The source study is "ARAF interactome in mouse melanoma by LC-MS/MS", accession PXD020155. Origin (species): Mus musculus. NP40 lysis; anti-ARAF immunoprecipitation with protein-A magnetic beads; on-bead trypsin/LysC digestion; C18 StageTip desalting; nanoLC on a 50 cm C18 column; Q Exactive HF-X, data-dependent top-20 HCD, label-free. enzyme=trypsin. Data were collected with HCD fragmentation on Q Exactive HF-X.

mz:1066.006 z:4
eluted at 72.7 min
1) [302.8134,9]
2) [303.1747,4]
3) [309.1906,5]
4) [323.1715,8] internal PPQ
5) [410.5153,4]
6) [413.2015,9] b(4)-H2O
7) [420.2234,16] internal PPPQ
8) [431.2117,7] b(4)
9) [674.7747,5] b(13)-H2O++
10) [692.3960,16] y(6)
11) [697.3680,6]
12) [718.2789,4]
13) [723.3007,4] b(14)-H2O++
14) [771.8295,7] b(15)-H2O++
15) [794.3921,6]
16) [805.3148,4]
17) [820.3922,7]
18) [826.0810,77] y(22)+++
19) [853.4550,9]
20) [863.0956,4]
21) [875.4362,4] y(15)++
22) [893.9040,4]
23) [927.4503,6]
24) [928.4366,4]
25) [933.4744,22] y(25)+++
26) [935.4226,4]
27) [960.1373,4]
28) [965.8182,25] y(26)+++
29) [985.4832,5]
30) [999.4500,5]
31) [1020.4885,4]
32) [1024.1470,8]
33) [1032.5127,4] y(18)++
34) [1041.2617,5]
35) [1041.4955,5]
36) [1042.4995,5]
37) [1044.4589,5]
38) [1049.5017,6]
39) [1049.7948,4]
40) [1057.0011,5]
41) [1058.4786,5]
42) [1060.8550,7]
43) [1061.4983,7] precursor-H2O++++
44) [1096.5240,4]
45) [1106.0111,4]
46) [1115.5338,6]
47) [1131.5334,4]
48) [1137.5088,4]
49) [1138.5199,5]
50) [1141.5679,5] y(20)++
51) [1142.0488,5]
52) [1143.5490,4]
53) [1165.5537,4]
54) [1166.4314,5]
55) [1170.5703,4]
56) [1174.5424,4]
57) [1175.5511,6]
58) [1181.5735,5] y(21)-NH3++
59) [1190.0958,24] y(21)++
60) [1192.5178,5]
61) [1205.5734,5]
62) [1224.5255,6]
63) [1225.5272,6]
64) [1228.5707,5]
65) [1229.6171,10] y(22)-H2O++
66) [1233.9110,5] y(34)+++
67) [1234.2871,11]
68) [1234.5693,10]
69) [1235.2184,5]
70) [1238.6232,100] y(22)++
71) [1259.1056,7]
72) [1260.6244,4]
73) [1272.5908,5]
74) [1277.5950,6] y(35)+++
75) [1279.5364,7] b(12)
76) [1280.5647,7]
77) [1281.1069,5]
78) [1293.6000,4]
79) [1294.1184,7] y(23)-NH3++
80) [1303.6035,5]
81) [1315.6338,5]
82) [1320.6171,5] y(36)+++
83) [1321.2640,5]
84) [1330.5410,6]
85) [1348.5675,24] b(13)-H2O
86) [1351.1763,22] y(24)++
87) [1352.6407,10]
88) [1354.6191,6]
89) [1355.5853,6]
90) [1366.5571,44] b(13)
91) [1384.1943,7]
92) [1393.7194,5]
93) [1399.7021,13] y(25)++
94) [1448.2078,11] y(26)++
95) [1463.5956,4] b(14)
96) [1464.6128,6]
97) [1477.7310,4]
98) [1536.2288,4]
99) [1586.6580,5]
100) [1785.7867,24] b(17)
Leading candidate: SLTEMSSDFGHSSPPPQPPSMNSLSSENRFHSLPFSLTK (confidence 90%)
Calculated mass: 4259.9892 Da
From protein: Ubiquitin carboxyl-terminal hydrolase CYLD (Cyld, Q80TQ2)
Measured neutral mass: 4259.995 Da
Residues whose order the peaks leave open: S1-T3, S6-S12, P16-Q17, S20-M21, N22-L24, S25-L33, P34-K39